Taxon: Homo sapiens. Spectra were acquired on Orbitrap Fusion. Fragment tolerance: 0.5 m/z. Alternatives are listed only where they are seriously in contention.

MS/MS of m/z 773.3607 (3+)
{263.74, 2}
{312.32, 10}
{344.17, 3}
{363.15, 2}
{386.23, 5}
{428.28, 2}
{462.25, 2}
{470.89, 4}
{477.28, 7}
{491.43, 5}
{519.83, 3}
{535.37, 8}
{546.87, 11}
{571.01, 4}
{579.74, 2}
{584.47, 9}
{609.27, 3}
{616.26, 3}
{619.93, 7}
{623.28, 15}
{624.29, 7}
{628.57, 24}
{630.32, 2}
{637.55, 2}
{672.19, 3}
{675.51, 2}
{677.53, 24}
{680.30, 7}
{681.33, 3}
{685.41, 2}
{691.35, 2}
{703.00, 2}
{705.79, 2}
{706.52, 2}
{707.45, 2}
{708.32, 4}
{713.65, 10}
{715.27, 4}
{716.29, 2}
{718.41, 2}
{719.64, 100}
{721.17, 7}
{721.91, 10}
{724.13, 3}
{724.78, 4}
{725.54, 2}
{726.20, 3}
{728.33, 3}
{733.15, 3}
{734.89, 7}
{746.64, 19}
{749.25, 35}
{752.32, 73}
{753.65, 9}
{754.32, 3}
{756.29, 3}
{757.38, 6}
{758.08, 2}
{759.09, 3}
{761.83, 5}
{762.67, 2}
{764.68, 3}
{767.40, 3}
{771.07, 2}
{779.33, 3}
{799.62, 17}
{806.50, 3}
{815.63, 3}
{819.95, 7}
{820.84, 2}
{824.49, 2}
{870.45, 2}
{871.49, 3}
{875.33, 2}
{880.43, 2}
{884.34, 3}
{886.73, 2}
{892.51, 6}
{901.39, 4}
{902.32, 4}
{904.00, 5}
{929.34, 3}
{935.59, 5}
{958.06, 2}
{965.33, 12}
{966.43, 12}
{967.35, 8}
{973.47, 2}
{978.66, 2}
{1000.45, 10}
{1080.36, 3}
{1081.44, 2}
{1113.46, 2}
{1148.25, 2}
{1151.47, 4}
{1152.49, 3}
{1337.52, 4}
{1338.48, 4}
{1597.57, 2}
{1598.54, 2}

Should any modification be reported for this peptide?
Yes. The peptide carries the following: a TMT 6/10/11-plex tag on the N-terminus, phosphorylation on S4 and oxidation on M15.

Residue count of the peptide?
Peptide length = 19 residues.

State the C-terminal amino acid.
Arginine, R.

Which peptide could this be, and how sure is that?
1. [TMT6plex]-RPAS[Phospho]PYGEADGEVAM[Oxidation]VTSR (prob. 99%)

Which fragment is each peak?
m/z 609.27: y5
m/z 680.30: y6
m/z 779.33: y7
m/z 965.33: y9
m/z 1080.36: y10
m/z 1151.47: y11
m/z 1337.52: y13
m/z 1597.57: y15
m/z 799.62: y15^2
m/z 386.23: b1
m/z 584.47: b8^2
m/z 619.93: b9^2
m/z 677.53: b10^2
m/z 705.79: b11^2
m/z 819.95: b13^2
m/z 623.28: b4-H3PO4
m/z 312.32: b4-H3PO4^2
m/z 470.89: b7-H3PO4^2
m/z 535.37: b8-H3PO4^2
m/z 571.01: b9-H3PO4^2
m/z 628.57: b10-H3PO4^2
m/z 806.50: b14-H3PO4^2
m/z 624.29: b4-H3PO4 isotope
m/z 681.33: y6 isotope
m/z 1081.44: y10 isotope
m/z 1152.49: y11 isotope

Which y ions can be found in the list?
y5, y6, y7, y9, y10, y11, y13 and y15.